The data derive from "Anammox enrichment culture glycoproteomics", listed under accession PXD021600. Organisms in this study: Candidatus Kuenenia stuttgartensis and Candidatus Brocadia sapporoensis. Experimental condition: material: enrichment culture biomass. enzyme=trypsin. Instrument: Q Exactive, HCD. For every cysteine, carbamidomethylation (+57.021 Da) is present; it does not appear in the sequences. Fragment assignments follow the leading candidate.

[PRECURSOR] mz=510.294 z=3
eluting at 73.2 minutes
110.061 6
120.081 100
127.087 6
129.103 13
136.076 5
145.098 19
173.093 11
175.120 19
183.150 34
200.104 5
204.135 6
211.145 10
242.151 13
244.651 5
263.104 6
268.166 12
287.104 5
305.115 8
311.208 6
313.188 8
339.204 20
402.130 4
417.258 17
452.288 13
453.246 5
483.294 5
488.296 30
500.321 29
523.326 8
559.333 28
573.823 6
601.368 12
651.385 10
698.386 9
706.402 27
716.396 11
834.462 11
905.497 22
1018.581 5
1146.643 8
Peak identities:
  120.081 imm F
  145.098 a2+
  173.093 b2+
  175.120 y1+
  183.150 PL-CO internal
  200.104 AQ internal
  211.145 PL internal
  242.151 a3+
  244.651 y5++
  268.166 PLG internal
  313.188 IAQ internal
  339.204 PLGA internal
  417.258 y4+
  452.288 PLGAI internal
  488.296 y5+
  523.326 PLGAIA internal
  559.333 y6+
  573.823 y12++
  706.402 y7+
  834.462 y8+
  905.497 y9+
  1018.581 y10+
  1146.643 y12+
Hits: {"ATPLGAIAQFAAGGKR": "confident"}
Modifications: none
Theoretical neutral mass: 1527.8522 Da
Backbone bonds with an ion: 10 of 15
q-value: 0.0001
Stretches of unproven order: A1-T2, P3-L4, G5-A6, G13-K15